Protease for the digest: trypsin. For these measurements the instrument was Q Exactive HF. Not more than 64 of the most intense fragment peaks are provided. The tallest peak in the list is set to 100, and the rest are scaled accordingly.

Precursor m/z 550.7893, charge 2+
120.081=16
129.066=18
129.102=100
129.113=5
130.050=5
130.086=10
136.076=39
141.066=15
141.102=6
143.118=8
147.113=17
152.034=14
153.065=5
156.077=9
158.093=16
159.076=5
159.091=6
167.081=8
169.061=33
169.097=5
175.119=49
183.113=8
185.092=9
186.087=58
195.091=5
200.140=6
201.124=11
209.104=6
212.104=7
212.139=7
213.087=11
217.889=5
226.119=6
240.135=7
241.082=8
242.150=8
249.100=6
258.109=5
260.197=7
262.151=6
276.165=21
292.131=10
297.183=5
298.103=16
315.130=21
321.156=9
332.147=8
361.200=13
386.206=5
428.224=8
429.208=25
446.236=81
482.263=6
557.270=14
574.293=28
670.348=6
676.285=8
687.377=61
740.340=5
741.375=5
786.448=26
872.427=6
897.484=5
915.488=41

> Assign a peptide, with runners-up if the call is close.
1. GQEVLQPSSR [99%]

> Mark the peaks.
175.119 is y1, 262.151 is y2, 446.236 is y4, 574.293 is y5, 687.377 is y6, 786.448 is y7, 915.488 is y8, 186.087 is b2, 315.130 is b3, 428.224 is y4-H2O, 429.208 is y4-NH3, 557.270 is y5-NH3, 670.348 is y6-NH3, 897.484 is y8-H2O, 169.061 is b2-NH3, 298.103 is b3-NH3, 158.093 is a2, 167.081 is int. PS-H2O, 185.092 is int. PS, 226.119 is int. QP, 242.150 is int. LQ, 258.109 is int. QE, 129.113 is imm R